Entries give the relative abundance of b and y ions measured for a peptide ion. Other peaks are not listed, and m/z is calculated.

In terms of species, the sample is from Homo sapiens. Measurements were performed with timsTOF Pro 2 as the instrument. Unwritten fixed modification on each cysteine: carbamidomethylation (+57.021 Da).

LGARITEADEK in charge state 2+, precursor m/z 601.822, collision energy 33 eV
276.155 <678> y2+
391.182 <356> y3+
462.219 <322> y4+
511.335 <280> b5+
591.262 <169> y5+
612.383 <345> b6+
692.310 <218> y6+
741.425 <303> b7+
805.394 <310> y7+
812.462 <142> b8+
927.489 <1000> b9+
961.495 <199> y8+
1056.532 <176> b10+
1089.553 <238> y10+

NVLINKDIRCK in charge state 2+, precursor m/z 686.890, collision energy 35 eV
327.203 <1000> b3+
440.287 <358> b4+
463.245 <434> y3+
576.329 <579> y4+
682.425 <447> b6+
691.356 <333> y5+
797.452 <535> b7+
819.451 <57> y6+
933.493 <327> y7+
1046.578 <698> y8+
1159.662 <547> y9+
1258.730 <384> y10+

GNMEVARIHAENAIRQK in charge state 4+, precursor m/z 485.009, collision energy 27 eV
275.171 <798> y2+
308.200 <271> y5++
431.272 <483> y3+
465.262 <552> y8++
504.756 <606> b9++
533.791 <478> y9++
544.357 <862> y4+
590.333 <646> y10++
615.394 <566> y5+
661.817 <468> b12++
668.384 <689> y11++
703.902 <970> y12++
729.437 <675> y6+
753.437 <1000> y13++
817.958 <434> y14++
858.479 <488> y7+
929.516 <542> y8+
940.500 <310> y16++
1066.575 <246> y9+

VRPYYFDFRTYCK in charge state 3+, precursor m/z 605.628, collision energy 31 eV
256.177 <431> b2+
307.143 <290> y2+
437.716 <1000> y6++
471.229 <380> b7++
516.293 <152> b4+
571.254 <297> y4+
622.814 <503> b9++
650.295 <185> y9++
673.338 <460> b10++
679.356 <217> b5+
727.356 <149> y5+
754.870 <616> b11++
780.353 <681> y11++
826.425 <254> b6+
834.885 <558> b12++
858.404 <192> y12++
941.452 <362> b7+
989.451 <98> y7+
1136.519 <264> y8+

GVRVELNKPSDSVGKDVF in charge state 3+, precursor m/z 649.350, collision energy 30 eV
448.769 <1000> b8++
497.296 <787> b9++
525.759 <787> y10++
541.309 <645> b5+
565.298 <562> y5+
598.325 <742> b11++
654.393 <310> b6+
691.375 <813> b13++
751.398 <723> y7+
768.436 <458> b7+
783.934 <529> b15++
841.447 <406> b16++
896.531 <548> b8+
953.457 <503> y9+
1050.510 <368> y10+

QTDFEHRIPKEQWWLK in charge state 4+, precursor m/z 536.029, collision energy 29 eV
260.197 <1000> y2+
345.140 <561> b3+
446.276 <318> y3+
514.251 <949> b8++
557.806 <701> y8++
614.348 <561> y9++
621.251 <510> b5+
632.355 <605> y4+
755.376 <452> b12++
760.414 <573> y5+
760.928 <834> y11++
825.449 <796> y12++
889.457 <153> y6+
997.997 <497> b15++
1017.552 <325> y7+